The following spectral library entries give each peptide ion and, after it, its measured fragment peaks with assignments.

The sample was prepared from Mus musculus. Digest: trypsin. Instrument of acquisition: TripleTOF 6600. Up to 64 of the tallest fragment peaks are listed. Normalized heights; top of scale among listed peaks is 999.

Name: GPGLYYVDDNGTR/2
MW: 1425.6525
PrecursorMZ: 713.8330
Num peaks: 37
127.082 36 a2
155.087 85 b2
171.108 36
212.104 126 b3
229.123 36
251.155 36
266.117 36
297.189 377 a4
325.186 85 b4
443.248 36
460.232 85
488.245 126 b5
562.265 169 y5
604.441 36
606.292 36
634.774 85
651.319 169 b6
665.364 36
675.251 36
677.294 36 y6
695.852 36
773.829 42
773.970 42
776.347 336 y7
780.996 36
882.427 36
922.371 36 y8-17
932.377 36
939.420 497 y8
1034.561 36
1081.600 36
1102.466 999 y9
1143.413 36
1158.521 36
1161.446 36
1215.583 127 y10
1272.534 87
Posterior probability: 0.85
Other candidates: GPGLYYVDSEGNR [0.15]